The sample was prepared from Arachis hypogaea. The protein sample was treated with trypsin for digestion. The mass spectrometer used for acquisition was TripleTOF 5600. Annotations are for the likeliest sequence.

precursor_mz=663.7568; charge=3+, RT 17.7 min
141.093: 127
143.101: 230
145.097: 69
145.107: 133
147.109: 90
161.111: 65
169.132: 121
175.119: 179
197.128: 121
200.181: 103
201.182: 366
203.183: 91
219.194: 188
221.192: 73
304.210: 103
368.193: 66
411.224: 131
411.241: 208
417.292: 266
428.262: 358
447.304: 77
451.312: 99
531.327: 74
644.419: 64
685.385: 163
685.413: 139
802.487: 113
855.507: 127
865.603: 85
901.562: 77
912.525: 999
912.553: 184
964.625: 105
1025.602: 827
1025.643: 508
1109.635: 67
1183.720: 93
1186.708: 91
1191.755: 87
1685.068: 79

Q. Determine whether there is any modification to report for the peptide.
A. The answer is yes: an iTRAQ 8-plex tag on the N-terminus, an iTRAQ 8-plex tag on K1 and an iTRAQ 8-plex tag on K10.

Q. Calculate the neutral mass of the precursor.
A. Neutral mass: 1988.249 Da; formula: (m/z − 1.00728) × 3.

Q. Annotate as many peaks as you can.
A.
m/z 1025.643: y6+
m/z 912.553: y5+
m/z 964.625: b4+
m/z 451.312: y1+
m/z 1191.755: b6+
m/z 865.603: a3+
m/z 447.304: b3++

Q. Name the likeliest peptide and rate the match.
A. (itraq8)-K(itraq8)GVAINFVTK(itraq8) 98%